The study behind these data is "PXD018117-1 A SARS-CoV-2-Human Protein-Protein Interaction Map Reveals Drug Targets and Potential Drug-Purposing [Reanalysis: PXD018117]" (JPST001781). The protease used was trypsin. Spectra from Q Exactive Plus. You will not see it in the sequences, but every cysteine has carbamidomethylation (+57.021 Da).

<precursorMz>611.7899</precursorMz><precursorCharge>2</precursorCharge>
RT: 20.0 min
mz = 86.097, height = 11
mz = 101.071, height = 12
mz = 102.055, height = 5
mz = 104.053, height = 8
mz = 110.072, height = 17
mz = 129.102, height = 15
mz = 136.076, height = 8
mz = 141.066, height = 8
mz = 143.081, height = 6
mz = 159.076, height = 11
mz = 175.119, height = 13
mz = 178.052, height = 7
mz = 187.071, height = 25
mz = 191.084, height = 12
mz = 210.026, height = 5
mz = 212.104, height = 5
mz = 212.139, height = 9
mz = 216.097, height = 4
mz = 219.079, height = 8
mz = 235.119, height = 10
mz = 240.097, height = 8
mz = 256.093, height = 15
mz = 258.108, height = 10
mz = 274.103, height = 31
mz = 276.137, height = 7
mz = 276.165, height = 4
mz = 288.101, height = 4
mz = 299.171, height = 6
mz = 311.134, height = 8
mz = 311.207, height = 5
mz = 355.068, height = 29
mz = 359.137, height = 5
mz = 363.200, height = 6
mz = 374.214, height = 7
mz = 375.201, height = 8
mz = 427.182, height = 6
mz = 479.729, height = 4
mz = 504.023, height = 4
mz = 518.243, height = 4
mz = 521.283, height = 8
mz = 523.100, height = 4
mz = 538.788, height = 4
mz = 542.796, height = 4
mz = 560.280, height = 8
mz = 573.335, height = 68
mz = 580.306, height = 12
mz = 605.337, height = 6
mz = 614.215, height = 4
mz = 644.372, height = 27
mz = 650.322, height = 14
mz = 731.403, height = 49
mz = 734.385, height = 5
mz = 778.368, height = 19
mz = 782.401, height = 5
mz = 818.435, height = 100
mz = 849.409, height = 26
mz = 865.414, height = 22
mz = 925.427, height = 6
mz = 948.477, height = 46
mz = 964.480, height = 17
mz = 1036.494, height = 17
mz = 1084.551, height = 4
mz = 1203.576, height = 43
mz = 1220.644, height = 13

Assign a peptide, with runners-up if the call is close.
{"GESMSSAPLSTR": "99%"}

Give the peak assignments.
imm. L/I 86.10, imm. E 102.06, imm. M 104.05, a2 159.08, y1 175.12, b2 187.07, int(SM-CO) 191.08, int(SM) 219.08, b3-H2O 256.09, b3 274.10, y2 276.17, y3 363.20, y5 573.34, y6 644.37, y7 731.40, y8 818.44

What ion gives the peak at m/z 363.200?
The ion observed at m/z 363.200 is y3. It represents the last 3 residues (STR), charge 1+.

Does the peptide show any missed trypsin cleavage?
There are none.

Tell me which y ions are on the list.
y1, y2, y3, y5, y6, y7 and y8.